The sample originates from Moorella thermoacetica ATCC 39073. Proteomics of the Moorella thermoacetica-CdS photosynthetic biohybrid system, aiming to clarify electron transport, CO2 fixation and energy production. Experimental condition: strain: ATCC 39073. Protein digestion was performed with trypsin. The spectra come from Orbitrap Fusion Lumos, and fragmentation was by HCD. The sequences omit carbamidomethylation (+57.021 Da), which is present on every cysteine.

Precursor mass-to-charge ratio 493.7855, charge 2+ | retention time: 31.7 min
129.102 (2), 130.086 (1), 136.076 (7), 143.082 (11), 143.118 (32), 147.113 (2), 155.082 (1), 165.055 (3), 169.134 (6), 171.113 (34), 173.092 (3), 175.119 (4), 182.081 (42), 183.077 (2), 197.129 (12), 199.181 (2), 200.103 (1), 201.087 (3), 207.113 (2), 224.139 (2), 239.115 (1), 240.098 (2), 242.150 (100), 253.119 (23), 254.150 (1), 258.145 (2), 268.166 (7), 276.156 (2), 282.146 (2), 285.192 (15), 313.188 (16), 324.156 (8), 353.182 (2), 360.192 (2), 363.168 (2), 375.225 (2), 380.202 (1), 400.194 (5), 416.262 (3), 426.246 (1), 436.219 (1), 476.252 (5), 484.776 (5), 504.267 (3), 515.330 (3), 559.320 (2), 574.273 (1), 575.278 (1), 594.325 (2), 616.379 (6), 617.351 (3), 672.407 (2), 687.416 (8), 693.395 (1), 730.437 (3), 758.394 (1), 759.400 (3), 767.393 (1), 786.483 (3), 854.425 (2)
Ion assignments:
175.119  y1
416.262  y3
515.330  y4
616.379  y5
687.416  y6
786.483  y7
201.087  b2
183.077  b2-H2O
282.146  b3-H2O
353.182  b4-H2O
173.092  a2
484.776  prec-H2O(2+)
Match: EAVATVLQR
Confidence in the match: fairly confident, 90%
PTMs: none | Calculated monoisotopic mass: 985.5556 Da | Precursor mass error: +0.8 ppm | Backbone bonds with an ion: 6 of 8 | Measured neutral mass: 985.556 Da